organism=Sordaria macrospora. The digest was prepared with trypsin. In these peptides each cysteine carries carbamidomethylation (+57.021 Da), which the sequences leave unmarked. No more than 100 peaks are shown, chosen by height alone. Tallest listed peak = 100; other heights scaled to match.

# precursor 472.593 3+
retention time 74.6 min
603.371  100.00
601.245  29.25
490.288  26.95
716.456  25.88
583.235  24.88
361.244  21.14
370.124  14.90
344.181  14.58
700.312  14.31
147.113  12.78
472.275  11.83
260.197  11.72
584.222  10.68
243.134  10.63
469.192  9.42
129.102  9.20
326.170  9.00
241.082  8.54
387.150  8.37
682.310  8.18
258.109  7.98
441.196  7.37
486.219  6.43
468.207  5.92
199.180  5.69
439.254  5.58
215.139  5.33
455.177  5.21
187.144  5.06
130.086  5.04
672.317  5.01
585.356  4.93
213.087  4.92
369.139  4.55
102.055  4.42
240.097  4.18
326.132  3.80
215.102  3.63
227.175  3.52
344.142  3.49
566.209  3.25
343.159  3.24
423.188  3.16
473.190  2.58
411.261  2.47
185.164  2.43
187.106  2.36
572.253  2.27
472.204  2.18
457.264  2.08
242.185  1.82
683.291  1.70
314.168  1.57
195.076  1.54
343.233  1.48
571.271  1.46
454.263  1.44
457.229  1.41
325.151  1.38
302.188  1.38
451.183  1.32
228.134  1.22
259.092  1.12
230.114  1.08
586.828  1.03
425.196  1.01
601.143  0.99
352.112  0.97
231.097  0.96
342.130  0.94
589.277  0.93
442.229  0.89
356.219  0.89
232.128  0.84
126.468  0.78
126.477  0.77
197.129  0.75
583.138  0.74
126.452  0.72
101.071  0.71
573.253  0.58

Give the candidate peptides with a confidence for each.
QEEVDVILETLK
Estimated confidence: 99%

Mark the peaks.
  603.37 y5
  601.25 b5
  490.29 y4
  716.46 y6
  583.24 b5-H2O
  361.24 y3
  370.12 b3-NH3
  344.18 internal LET
  700.31 b6
  147.11 y1
  472.28 y4-H2O
  260.20 y2
  584.22 b5-NH3
  243.13 internal LE
  469.19 b4-NH3
  129.10 y1-H2O
  326.17 internal LET-H2O
  241.08 b2-NH3
  387.15 b3
  682.31 b6-H2O
  258.11 b2
  486.22 b4
  468.21 b4-H2O
  199.18 internal IL-CO
  215.14 internal TL
  187.14 internal TL-CO
  130.09 y1-NH3
  672.32 a6
  585.36 y5-H2O
  213.09 internal ET-H2O
  369.14 b3-H2O
  102.06 imm(E)
  240.10 b2-H2O
  326.13 internal EVD-H2O
  215.10 internal VD
  227.18 internal IL
  344.14 internal EVD
  473.19 internal EEVD
  187.11 internal VD-CO
  457.26 y8-NH3++
  242.19 y2-H2O
  683.29 b6-NH3
  314.17 internal VDV
  343.23 y3-H2O
  302.19 y5++
  259.09 internal EE
  230.11 a2
  231.10 internal ET
  356.22 internal ILE
  197.13 internal TL-H2O
  101.07 a1
  573.25 a5

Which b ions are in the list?
b2, b3, b4, b5 and b6.

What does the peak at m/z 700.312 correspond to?
At m/z 700.312 the ion is b6, which denotes the first 6 residues (QEEVDV), charge 1+.